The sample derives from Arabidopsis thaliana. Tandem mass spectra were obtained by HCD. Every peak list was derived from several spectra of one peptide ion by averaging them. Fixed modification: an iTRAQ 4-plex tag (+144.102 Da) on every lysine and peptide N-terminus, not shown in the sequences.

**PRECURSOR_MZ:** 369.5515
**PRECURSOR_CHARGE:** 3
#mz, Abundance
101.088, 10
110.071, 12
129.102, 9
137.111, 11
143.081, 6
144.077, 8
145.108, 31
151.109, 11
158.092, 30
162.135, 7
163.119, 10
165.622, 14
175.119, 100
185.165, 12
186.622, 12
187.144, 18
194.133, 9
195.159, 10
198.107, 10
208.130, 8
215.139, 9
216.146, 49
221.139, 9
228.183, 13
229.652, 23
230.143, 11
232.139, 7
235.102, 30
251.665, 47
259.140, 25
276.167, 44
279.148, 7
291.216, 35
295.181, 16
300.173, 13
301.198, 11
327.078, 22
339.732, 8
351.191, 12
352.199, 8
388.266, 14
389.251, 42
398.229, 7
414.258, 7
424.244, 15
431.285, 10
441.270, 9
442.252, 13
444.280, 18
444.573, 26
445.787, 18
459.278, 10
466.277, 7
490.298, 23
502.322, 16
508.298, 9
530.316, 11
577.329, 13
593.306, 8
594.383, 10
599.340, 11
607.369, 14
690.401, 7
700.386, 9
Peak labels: 175.119 -> y1 +R | 276.167 -> y2 +T | 389.251 -> y3 +L | 490.298 -> y4 +T | 577.329 -> y5 +S | 151.109 -> b1 2+ +R | 459.278 -> b3 +GT | 230.143 -> b3 2+ | 530.316 -> b4 +A | 158.092 -> y1-NH3 | 259.140 -> y2-NH3 | 441.270 -> b3-H2O | 442.252 -> b3-NH3 | 221.139 -> b3-H2O 2+ | 599.340 -> b5-H2O | 300.173 -> b5-H2O 2+ | 700.386 -> b6-H2O | 351.191 -> b6-NH3 2+ | 431.285 -> a3 | 502.322 -> a4 | 145.108 -> whole tag
First choice: RGTASTLTR
Certainty: 99%
Modified residues: only the fixed ones
Theoretical neutral mass: 1105.6326 Da
From protein: Large ribosomal subunit protein uL4c (RPL4, O50061)
Protein positions: 96-104